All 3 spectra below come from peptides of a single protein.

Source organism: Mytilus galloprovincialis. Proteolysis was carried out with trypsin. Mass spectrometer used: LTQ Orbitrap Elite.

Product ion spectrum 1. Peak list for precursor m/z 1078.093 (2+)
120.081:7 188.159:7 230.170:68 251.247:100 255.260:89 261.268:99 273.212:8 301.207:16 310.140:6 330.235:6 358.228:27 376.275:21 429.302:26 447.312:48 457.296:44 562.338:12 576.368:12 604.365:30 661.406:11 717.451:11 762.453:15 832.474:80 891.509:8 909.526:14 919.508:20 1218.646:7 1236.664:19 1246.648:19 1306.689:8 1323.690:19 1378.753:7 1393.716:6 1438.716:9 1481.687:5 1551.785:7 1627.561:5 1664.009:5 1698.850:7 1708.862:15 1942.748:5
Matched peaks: Imm-F = 120.081; intact tag = 230.170; a1 = 273.212; b1 = 301.207; a2 = 330.235; b2 = 358.228; y1 = 376.275; a3 = 429.302; y2 = 447.312; b3 = 457.296; y3 = 562.338; a4 = 576.368; b4 = 604.365; y4 = 661.406; b5 = 717.451; y5 = 762.453; b6 = 832.474; y6-H2O = 891.509; y6 = 909.526; b7 = 919.508; y9-H2O = 1218.646; y9 = 1236.664; b10 = 1246.648; y10 = 1323.690; b11 = 1393.716; y11 = 1438.716; b14 = 1708.862
Possible identities: {"(+229.16)-AGVFLDSPTEFTVDAK(+229.16)": 0.99}

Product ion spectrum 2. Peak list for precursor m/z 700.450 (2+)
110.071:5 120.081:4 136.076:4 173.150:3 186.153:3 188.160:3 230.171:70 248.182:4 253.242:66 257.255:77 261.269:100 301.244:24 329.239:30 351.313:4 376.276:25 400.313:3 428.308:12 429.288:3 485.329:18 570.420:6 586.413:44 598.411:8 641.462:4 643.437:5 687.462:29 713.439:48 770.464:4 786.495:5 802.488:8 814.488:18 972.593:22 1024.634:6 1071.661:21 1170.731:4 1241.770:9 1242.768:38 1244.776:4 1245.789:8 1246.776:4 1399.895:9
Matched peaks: intact tag = 230.171; a1 = 301.244; b1 = 329.239; y1 = 376.276; a2 = 400.313; b2 = 428.308; b3 = 485.329; a4 = 570.420; y3 = 586.413; b4 = 598.411; y4 = 687.462; b5 = 713.439; a6 = 786.495; y5 = 802.488; b6 = 814.488; y7 = 972.593; b8 = 1024.634; y8 = 1071.661; parent = 1399.895
Possible identities: {"(+229.16)-VVGLDTPIK(+229.16)": 0.99}

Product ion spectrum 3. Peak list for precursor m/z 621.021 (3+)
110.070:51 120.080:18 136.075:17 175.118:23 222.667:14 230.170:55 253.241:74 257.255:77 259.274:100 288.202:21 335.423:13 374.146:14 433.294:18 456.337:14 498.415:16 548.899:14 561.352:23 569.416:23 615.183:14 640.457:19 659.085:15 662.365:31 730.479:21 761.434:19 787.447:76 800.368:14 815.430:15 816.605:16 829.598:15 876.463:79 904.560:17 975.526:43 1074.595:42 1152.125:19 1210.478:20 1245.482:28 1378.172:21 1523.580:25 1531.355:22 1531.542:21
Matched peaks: Imm-F = 120.080; intact tag = 230.170; y2 = 433.294; y4 = 561.352; b4 = 662.365; b5 = 761.434; y6 = 787.447; b6 = 876.463; b7 = 975.526; b8 = 1074.595
Possible identities: {"(+229.16)-SPFTVDVVPEGAGK(+229.16)": 0.98}

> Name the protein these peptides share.
Calponin-homology (CH) domain-containing protein (MGAL_10B092334B, A0A8B6CEG0).